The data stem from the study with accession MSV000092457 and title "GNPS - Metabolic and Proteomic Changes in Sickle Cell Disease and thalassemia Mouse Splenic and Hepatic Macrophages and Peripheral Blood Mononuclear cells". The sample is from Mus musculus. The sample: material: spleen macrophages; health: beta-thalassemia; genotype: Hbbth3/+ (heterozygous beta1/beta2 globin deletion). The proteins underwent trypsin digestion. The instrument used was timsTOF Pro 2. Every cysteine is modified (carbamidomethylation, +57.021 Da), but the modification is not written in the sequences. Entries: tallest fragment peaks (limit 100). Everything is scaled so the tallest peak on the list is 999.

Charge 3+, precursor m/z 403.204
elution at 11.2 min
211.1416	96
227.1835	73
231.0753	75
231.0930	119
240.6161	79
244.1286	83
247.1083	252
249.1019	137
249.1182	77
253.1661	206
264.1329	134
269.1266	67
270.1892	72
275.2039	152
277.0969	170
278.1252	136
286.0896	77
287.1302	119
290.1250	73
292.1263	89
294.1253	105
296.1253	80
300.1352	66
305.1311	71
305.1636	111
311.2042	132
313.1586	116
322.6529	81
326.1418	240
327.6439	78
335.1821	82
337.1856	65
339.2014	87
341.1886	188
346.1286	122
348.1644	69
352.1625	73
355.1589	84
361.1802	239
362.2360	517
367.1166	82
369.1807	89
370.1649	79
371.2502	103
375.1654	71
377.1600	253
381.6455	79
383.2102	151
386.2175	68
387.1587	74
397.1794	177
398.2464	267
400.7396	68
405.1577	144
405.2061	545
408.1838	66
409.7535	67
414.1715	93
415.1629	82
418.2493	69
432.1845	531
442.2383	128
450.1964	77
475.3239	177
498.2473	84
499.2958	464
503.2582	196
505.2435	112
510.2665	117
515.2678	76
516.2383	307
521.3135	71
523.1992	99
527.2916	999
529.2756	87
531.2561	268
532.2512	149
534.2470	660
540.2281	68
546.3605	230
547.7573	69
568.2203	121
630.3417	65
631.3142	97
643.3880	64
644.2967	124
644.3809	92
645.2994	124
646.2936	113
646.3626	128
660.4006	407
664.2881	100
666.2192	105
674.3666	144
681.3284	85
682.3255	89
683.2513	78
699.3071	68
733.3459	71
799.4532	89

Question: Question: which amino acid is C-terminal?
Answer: Arginine, symbol R.

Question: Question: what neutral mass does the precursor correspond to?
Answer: By the relation M = (m/z − 1.00728) × 3, M is 1206.590 Da.

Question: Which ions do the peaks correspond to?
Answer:
mz,ion
527.2916,b(4)
534.2470,y(4)
405.2061,y(3)
499.2958,a(4)
516.2383,y(4)-H2O
398.2464,b(3)
253.1661,b(2)-NH3
397.1794,y(6)-NH3^2+
674.3666,b(5)
646.3626,a(5)
287.1302,y(2)-NH3
510.2665,b(4)-NH3
664.2881,y(5)-NH3
681.3284,y(5)
270.1892,b(2)
547.7573,y(8)^2+

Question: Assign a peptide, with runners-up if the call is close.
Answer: LRQEFETER
Estimated confidence: confident

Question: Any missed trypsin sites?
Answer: Uncut after R2; total 1.

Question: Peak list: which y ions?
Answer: y3, y4, y5 and y8.

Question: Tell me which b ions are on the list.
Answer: b2, b3, b4 and b5.